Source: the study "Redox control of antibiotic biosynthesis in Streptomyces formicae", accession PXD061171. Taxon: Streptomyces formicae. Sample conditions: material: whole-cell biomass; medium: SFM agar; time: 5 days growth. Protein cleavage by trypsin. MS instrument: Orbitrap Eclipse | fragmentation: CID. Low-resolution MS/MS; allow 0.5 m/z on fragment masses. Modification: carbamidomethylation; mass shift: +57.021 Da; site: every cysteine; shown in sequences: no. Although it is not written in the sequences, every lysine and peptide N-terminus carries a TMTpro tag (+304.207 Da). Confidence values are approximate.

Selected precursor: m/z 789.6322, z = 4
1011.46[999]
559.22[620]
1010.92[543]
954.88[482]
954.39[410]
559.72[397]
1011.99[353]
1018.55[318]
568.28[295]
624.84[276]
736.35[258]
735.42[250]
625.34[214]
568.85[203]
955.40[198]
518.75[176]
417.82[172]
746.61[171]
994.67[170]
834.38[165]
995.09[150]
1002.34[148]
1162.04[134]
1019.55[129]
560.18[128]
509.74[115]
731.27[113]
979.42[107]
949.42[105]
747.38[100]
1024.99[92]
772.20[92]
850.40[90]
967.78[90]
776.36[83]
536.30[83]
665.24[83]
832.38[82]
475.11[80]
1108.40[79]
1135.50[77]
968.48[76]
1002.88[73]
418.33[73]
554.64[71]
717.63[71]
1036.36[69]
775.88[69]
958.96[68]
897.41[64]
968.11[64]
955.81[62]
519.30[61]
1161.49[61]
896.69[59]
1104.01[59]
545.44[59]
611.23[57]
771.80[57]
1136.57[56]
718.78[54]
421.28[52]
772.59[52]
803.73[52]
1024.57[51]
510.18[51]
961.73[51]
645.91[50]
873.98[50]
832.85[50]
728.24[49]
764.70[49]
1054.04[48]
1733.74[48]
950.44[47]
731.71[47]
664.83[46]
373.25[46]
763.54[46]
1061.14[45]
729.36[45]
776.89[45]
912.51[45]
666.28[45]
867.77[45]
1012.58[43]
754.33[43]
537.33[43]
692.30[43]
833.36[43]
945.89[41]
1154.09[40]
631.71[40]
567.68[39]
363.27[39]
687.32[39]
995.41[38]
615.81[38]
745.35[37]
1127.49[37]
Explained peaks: [(421.28, "y3+ +FVR"), (536.30, "y4+ +D"), (665.24, "y5+ +E"), (736.35, "y6+ +A"), (850.40, "y7+ +N"), (979.42, "y8+ +E"), (1108.40, "y9+ +E"), (775.88, "y13++"), (954.88, "y16++ +DEI"), (1011.46, "y17++ +L"), (1104.01, "y19++ +SV"), (1161.49, "y20++ +D"), (418.33, "b1+ +L"), (735.42, "b4+ +SDD"), (834.38, "b5+ +V"), (417.82, "b5++"), (949.42, "b6+ +D"), (1036.36, "b7+ +S"), (518.75, "b7++"), (1135.50, "b8+ +V"), (568.28, "b8++"), (624.84, "b9++ +L"), (967.78, "b15++"), (1024.99, "b16++ +L"), (1018.55, "b7-H2O+"), (832.38, "y14++ or y7-H2O+"), (666.28, "y5+ 13C"), (950.44, "b6+ 13C"), (1019.55, "b7-H2O+ 13C"), (1136.57, "b8+ 13C")]
Proposed sequence: LSDDVDSVLDEIDDVLEENAEDFVR
Confidence in the match: very strong
Modifications: only the fixed ones; Chemical formula: C128[13C]7H212N30[15N]2O54; Calculated mass: 3154.5002 Da; Mass error: -0.2 ppm; Share of listed intensity explained: 42%; Backbone bonds with an ion: 16 of 24; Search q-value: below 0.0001; From protein: Prokaryotic ubiquitin-like protein Pup (pup, A0A291Q4N8); Residues: 40-64; Taxon: Streptomyces formicae; Precursor neutral mass: 3154.500 Da